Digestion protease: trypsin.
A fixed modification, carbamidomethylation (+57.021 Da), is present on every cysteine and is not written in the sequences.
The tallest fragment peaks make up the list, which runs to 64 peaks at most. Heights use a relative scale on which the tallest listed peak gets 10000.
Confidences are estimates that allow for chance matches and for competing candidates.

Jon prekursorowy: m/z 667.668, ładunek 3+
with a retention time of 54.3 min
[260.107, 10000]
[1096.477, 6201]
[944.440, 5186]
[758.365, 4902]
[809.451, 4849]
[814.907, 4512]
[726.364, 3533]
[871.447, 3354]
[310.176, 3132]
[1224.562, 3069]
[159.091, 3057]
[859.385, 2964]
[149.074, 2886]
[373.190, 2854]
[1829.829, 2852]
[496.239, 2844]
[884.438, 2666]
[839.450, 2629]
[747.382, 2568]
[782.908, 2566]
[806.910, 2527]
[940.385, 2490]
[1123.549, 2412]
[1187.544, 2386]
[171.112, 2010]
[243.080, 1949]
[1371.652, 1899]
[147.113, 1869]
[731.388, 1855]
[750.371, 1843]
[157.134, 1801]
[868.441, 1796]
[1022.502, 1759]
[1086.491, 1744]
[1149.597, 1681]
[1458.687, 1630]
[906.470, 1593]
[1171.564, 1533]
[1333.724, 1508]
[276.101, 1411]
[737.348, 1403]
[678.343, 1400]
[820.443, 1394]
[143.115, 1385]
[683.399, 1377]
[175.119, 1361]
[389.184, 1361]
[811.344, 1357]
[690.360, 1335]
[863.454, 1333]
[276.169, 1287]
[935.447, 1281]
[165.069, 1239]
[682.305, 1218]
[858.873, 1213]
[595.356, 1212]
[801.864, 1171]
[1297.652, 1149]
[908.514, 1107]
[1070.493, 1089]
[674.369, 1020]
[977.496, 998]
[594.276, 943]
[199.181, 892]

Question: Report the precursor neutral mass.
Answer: Result 1999.982 Da; calc: (m/z − 1.00728) × 3.

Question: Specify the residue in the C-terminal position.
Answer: Arginine, written R.

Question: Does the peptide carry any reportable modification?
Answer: Yes. Mods: oxidation on M17.

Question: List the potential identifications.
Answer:
* MQILGSALTSDHGPLGM[Oxidation]TR (prob. 99%)

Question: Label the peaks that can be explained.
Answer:
y1 175.119
b2-NH3 243.080
b2 260.107
y2 276.169
b3 373.190
y11++ 594.276
y6 690.360
y15-CH4SO++ 726.364
y7 747.382
y15++ 758.365
y16-CH4SO++ 782.908
y16++ 814.907
y8-CH4SO 820.443
y17-CH4SO++ 839.450
y17++ 871.447
y8 884.438
y10-CH4SO 1022.502
y10 1086.491
y11-CH4SO 1123.549
y11 1187.544
y13 1371.652
y14 1458.687
Likely also present: LGLDETFKGVEEADGEYK, charge 3, m/z 667.32; its peaks: y1 147.113, b2 171.112, y2 310.176, y4 496.239, y6 682.305, y7 811.344, y8 940.385, y10 1096.477